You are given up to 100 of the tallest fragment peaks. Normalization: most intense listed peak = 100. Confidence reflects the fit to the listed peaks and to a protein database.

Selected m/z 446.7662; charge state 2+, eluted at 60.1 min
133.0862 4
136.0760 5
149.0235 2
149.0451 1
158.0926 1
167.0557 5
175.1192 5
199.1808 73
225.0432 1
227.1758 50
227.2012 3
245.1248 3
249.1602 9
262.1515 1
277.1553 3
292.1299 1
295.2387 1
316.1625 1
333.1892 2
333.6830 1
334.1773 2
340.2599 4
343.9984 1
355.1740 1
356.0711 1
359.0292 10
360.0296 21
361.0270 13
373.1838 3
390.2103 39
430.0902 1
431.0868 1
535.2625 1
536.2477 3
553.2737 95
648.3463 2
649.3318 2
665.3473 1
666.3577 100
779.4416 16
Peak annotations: 175.1192 (y1 +R), 390.2103 (y3 +SQ), 553.2737 (y4 +Y), 666.3577 (y5 +L), 333.6830 (y5^2), 779.4416 (y6 +L), 227.1758 (b2 +LL), 340.2599 (b3 +L), 158.0926 (y1-17), 373.1838 (y3-17), 535.2625 (y4-18), 536.2477 (y4-17), 648.3463 (y5-18), 649.3318 (y5-17), 199.1808 (a2), 249.1602 (LY-28 internal), 277.1553 (LY internal), 136.0760 (immonium Y)
Best candidate: LLLYSQR
ID confidence: 0.98
Also possible: n/a
PTMs: none
Error: +0.1 ppm
Cleavages seen: 5 of 6
Source protein: Phospholipid-transporting ATPase ABCA1 (Abca1, P41233)
Location: 112-118
Protein's organism: Mus musculus
Measured neutral mass: 891.518 Da
Stretches of unproven order: S5-Q6

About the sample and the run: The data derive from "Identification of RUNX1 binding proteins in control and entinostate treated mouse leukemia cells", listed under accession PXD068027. Sample source (organism): Mus musculus. Recorded for this sample: strain: CM+ leukemia cells (Cbfb+/56M, Mx1-Cre+), mixed C57BL/6;129S background; material: leukemia cells, nuclear lysate; health: acute myeloid leukemia; treatment: entinostat; time: 24 h; extract: anti-RUNX1 immunoprecipitation. The digestion used trypsin. Instrument: Orbitrap Fusion Lumos (fragmentation by HCD).